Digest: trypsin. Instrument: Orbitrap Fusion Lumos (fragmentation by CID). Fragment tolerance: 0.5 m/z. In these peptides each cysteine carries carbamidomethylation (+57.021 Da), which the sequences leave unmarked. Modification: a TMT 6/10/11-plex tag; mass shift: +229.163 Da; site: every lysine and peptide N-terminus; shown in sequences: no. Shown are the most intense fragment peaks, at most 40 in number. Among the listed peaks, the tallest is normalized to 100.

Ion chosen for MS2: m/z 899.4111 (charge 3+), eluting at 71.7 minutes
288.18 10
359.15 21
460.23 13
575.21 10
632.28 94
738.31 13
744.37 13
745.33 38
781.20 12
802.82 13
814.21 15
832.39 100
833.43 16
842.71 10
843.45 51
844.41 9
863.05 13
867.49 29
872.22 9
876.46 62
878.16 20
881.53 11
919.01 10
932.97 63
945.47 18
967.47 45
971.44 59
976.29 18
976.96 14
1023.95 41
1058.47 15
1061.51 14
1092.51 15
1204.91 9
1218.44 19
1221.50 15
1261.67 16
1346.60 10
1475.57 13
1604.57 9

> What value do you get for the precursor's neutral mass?
2695.211 Da, found by subtracting 1.00728 from the m/z and multiplying the difference by 3.

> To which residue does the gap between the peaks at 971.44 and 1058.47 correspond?
The spacing of 87.03 matches serine (S), whose residue mass is 87.03.

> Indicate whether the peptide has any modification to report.
Yes, specifically oxidation on M12.

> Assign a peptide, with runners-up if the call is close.
EPCQVQSCQEEM(+15.99)ISLGDGDIR
Certainty: 0.99

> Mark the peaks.
- y2, 288.18
- b1, 359.15
- y4, 460.23
- y5, 575.21
- y6, 632.28
- b10 2+, 738.31
- b4, 744.37
- y7, 745.33
- b11 2+, 802.82
- y8, 832.39
- y8 M+1, 833.43
- b5, 843.45
- b5 M+1, 844.41
- b12-H2O 2+, 867.49
- b12 2+, 876.46
- b13 2+, 932.97
- y9, 945.47
- b14-H2O 2+, 967.47
- b6, 971.44
- b14 2+, 976.29
- b15-H2O 2+, 1023.95
- b7, 1058.47
- b16 2+, 1061.51
- y10, 1092.51
- b19 2+, 1204.91
- b8, 1218.44
- y11, 1221.50
- b20 2+, 1261.67
- b9, 1346.60
- b10, 1475.57
- b11, 1604.57